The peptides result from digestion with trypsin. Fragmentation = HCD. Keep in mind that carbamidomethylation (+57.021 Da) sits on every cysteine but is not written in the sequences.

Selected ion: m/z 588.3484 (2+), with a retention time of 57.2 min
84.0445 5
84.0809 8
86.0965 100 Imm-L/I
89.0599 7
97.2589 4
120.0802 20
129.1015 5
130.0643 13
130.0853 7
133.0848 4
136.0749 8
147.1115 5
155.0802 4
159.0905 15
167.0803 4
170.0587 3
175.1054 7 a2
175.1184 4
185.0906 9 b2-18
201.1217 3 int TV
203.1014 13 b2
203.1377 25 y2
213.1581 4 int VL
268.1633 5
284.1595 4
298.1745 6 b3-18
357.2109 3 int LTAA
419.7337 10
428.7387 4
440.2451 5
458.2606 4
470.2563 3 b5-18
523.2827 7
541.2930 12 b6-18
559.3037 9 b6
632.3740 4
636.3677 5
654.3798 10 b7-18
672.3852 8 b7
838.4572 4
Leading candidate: TTLTAAITTVLA (75%)
Observed mass: 1174.682 Da